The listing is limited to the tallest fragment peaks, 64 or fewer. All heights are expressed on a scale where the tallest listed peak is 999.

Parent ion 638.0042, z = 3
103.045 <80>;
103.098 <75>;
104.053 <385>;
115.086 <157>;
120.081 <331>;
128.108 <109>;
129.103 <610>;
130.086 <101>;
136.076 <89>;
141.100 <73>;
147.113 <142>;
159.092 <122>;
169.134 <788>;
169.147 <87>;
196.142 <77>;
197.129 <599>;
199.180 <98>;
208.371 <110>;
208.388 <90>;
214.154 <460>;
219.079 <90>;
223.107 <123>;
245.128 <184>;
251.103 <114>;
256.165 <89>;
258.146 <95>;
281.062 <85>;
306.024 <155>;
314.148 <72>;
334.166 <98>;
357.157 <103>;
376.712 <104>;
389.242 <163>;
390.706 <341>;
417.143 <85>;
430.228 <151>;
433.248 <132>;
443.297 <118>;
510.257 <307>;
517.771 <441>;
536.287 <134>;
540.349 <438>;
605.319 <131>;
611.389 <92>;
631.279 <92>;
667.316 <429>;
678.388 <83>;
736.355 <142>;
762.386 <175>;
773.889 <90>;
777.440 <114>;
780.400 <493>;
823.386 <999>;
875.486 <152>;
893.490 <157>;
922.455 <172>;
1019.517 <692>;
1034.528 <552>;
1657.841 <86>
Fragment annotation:
147.113  y(1) +K
389.242  y(3) +LE
605.319  y(5) +SE
736.355  y(6) +M
823.386  y(7) +S
922.455  y(8) +V
1019.517  y(9) +P
510.257  y(9)²⁺
536.287  b(4)
667.316  b(5) +M
334.166  b(5)²⁺
780.400  b(6) +L
390.706  b(6)²⁺
893.490  b(7) +I
762.386  b(13)²⁺
129.103  y(1)-H2O
130.086  y(1)-NH3
258.146  y(2)-H2O
875.486  b(7)-H2O
128.108  a(1)
169.134  internal PV-CO
197.129  internal PV
219.079  internal SM
631.279  internal PVSMSE
104.053  immonium M
Best candidate: (+42.01)-LKDHMLIPVSMSELEK
Assignment confidence: medium, 75%
Also possible: anything else [very low, 25%]
Precursor neutral mass: 1910.991 Da

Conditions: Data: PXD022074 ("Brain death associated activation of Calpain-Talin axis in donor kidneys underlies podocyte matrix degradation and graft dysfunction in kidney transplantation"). Material from Homo sapiens was analysed. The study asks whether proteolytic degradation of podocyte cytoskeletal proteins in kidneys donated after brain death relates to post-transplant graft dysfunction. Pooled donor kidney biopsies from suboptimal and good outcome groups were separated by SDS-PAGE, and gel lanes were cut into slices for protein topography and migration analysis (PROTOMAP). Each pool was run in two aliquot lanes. Sample details: run type: fraction series; material: kidney cortex biopsy, pooled; fraction: gel slice 16. Digest: trypsin. Acquired on Q Exactive HF.